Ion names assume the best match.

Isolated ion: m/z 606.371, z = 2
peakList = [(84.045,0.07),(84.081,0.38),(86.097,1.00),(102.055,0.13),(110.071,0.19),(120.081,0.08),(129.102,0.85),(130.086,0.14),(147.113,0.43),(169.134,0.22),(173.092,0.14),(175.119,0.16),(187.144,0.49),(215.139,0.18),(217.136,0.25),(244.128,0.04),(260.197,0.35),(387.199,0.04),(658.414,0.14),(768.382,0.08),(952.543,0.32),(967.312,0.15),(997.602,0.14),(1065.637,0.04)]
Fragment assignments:
147.113,y1
260.197,y2
997.602,y8
215.139,b2
952.543,b8
1065.637,b9
129.102,y1-H2O
130.086,y1-NH3
187.144,a2
84.045,imm E-H2O
84.081,imm K-NH3
86.097,imm L/I
102.055,imm E
Possible peptides:
1) TLLERIPELK, probable, 90%
PTMs: none; Matched intensity: 75%; Bonds covered: 3 of 9; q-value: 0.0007; Organism: Pseudomonas putida

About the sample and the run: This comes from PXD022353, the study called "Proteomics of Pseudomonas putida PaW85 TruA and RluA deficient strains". The origin of the sample is Pseudomonas putida KT2440. Recorded for this sample: strain: PaW85 (KT2440 isogenic); material: whole cells; genotype: wild type; medium: M9 glucose + casamino acids; time: mid-log phase. Protease: trypsin. Instrument for these spectra: LTQ Orbitrap XL.